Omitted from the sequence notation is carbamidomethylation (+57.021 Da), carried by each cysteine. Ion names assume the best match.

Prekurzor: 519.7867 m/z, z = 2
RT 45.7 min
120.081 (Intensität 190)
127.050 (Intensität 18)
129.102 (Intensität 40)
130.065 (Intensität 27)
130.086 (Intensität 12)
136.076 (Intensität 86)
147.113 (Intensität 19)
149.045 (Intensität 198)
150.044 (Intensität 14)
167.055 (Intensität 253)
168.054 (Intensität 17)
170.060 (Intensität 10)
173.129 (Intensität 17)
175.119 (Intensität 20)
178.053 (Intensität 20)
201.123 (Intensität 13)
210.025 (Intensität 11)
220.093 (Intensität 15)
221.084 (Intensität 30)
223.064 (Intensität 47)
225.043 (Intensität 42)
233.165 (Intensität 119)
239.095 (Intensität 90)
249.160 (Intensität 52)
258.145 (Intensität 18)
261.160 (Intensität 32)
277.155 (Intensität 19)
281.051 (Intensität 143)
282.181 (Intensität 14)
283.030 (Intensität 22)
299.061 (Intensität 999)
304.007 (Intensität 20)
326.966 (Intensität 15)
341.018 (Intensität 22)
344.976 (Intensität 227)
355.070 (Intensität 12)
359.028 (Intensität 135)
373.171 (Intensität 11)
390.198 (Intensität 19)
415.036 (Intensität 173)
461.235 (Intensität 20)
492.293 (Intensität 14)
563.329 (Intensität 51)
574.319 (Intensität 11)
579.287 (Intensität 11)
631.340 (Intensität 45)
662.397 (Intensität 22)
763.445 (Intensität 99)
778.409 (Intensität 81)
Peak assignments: {"147.113": "y1", "390.198": "y3", "461.235": "y4", "574.319": "y5", "631.340": "y6", "778.409": "y7", "261.160": "b2", "129.102": "y1-H2O", "130.086": "y1-NH3", "258.145": "y2-H2O", "373.171": "y3-NH3", "233.165": "a2", "120.081": "immonium F"}
Call: FLFGLANEK, confident, 98%
Mods: none
Intensity explained: 17%
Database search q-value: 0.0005
From protein: NACHT, LRR and PYD domains-containing protein 7 (NLRP7, Q8WX94)
Position in protein: 521-529
Species: Homo sapiens
Precursor neutral mass: 1037.559 Da
Cleavage: one end was not made by the enzyme
Stretches of unproven order: F1-L2, N7-E8

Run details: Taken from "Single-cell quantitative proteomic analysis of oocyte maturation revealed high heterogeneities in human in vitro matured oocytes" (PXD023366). Organism of origin: Homo sapiens. Digestion: trypsin. Peptides were fragmented with HCD and the spectra were recorded on Q Exactive HF.